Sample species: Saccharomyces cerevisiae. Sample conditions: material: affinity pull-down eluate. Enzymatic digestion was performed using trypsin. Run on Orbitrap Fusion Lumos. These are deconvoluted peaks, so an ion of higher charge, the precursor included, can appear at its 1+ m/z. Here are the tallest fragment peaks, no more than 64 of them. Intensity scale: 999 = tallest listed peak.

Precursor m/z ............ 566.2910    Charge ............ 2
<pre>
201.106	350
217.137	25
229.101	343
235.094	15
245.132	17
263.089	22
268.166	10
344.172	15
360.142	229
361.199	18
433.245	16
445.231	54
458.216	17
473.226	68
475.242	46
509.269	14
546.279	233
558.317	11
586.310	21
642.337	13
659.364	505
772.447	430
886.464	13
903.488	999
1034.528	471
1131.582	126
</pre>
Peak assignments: 361.20 y2 +WR | 475.24 y3 +N | 546.28 y4 +A | 659.36 y5 +L | 772.45 y6 +I | 903.49 y7 +M | 1034.53 y8 +M | 229.10 b2 +PM | 360.14 b3 +M | 473.23 b4 +I | 586.31 b5 +L | 344.17 y2-17 | 458.22 y3-17 | 642.34 y5-17 | 886.46 y7-17 | 201.11 a2 | 445.23 a4 | 558.32 a5 | 1131.58 precursor | 217.14 MI-28 internal | 235.09 MM-28 internal | 245.13 MI internal | 263.09 MM internal
Likeliest peptide: PMMILANWR (prob. 99%)
PTMs: none
Elemental formula: C51H82N14O11S2
Explained intensity: 99%
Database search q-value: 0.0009
Species: Saccharomyces cerevisiae
Neutral mass: 1130.567 Da
Specificity: one end was not made by the enzyme